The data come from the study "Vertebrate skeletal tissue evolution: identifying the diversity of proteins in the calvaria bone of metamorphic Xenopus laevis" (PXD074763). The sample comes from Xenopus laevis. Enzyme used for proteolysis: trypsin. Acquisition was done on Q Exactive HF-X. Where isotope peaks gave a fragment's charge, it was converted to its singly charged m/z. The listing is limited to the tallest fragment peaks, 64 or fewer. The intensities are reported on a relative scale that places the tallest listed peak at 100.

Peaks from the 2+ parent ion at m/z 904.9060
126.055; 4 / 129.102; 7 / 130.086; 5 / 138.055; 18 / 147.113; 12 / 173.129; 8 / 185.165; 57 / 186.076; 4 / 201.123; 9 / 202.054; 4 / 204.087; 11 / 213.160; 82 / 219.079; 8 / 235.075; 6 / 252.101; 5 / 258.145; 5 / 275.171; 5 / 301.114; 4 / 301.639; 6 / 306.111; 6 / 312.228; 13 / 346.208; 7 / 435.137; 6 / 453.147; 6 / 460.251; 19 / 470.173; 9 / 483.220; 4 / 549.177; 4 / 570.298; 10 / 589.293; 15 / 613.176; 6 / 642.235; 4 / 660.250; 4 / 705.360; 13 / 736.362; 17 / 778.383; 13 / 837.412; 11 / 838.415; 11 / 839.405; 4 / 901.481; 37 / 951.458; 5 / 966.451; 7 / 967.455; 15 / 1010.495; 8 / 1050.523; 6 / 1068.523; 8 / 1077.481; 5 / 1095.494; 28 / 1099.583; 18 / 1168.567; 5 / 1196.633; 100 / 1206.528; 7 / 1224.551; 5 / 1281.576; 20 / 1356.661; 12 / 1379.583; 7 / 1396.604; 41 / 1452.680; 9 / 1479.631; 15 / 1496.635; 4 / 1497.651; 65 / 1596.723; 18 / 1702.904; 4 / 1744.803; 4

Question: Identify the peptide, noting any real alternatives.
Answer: AM[Oxidation]SM[Oxidation]C[Carbamidomethyl]PPTPVGC[Carbamidomethyl]ELVK (confidence 0.99)

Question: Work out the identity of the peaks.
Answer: 129.102: y1-H2O | 130.086: y1-NH3 | 147.113: y1 | 219.079: b2 | 306.111: b3 | 435.137: b4-H2O | 453.147: b4 | 549.177: b5-CH4SO | 613.176: b5 | 705.360: y6 | 901.481: y8 | 1099.583: y10 | 1196.633: y11 | 1356.661: y12

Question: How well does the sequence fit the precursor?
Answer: Theoretical m/z 904.9061; mass error -0.1 ppm.

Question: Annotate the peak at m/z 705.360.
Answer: That peak, m/z 705.360, is y6: the last 6 residues (GCELVK), charge 1+.

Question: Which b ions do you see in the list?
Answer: b2, b3, b4 and b5.

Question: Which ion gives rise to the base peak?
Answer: The signal at m/z 1196.633 corresponds to y11, namely the last 11 residues (PPTPVGCELVK), charge 1+.